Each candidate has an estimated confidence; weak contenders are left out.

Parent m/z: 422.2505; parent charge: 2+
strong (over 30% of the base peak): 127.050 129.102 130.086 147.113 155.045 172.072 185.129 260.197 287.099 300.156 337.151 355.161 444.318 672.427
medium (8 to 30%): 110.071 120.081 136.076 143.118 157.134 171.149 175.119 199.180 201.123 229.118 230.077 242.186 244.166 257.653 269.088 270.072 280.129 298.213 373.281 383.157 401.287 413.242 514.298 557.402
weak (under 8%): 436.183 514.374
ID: GNDIALIK
Reliability: very likely, 95%
Chemical formula: C37H66N10O12
Theoretical neutral mass: 842.4862 Da
Measured neutral mass: 842.486 Da
Fragment ions: 444.318: y4+, 260.197: y2+, 147.113: y1+, 300.156: int(DIA), 172.072: b2+, 129.102: y1-H2O+, 155.045: b2-NH3+, 672.427: y6+, 185.129: int(IA), 130.086: y1-NH3+, 287.099: b3+, 373.281: y3+, 557.402: y5+, 270.072: b3-NH3+, 413.242: prec-H2O++, 298.213: int(IAL), 201.123: int(DI-CO), 229.118: int(DI), 269.088: b3-H2O+, 242.186: y2-H2O+, 157.134: int(IA-CO), 230.077: int(ND), 383.157: b4-NH3+

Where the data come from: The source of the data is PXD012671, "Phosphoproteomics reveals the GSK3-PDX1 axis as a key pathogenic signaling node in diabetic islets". Species listed for the study: Homo sapiens and Mus musculus. The study maps proteome and phosphoproteome remodeling in pancreatic islets of obese diabetic mice versus controls and in human islets chronically exposed to high glucose, to identify signaling nodes such as GSK3-PDX1 that control insulin secretion. Only one human islet run is present here. Recorded for this sample: material: pancreatic islets. Proteins were subjected to digestion with trypsin. These are HCD spectra acquired on Q Exactive.